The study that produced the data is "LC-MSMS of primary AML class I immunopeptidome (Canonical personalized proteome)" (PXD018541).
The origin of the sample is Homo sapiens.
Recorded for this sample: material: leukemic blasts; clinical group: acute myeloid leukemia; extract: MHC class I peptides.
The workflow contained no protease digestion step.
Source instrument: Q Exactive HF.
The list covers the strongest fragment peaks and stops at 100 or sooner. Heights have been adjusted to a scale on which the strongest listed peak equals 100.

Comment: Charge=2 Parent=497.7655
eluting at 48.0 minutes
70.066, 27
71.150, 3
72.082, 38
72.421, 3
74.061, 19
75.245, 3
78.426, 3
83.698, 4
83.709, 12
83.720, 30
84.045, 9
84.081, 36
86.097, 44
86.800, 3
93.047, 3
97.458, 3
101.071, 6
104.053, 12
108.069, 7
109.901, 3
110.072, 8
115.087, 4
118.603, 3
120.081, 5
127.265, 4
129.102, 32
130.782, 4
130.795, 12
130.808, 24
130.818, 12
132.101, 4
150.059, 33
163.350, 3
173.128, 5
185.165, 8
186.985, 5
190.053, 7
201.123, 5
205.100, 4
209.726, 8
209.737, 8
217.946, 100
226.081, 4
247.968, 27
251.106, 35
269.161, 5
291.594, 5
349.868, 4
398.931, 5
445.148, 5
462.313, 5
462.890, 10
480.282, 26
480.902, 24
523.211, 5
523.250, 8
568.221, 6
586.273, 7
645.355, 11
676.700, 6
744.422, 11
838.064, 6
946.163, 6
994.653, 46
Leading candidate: KTSSQLVTM
Est. probability: 0.90
Could also be: none found
Modifications: none | Molecular formula: C41H75N11O15S | Calculated monoisotopic mass: 993.5165 Da | Mass error: -0.0 ppm | Explained intensity: 30% | Bond coverage: 3 of 8 | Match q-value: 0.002 | Protein's organism: Homo sapiens
Fragment ions:
- 72.082: Imm-V
- 74.061: Imm-T
- 84.045: Imm-Q-NH3
- 84.081: Imm-K-NH3
- 86.097: Imm-L/I
- 101.071: Imm-Q
- 104.053: Imm-M
- 150.059: y1
- 251.106: y2
- 645.355: b6
- 744.422: b7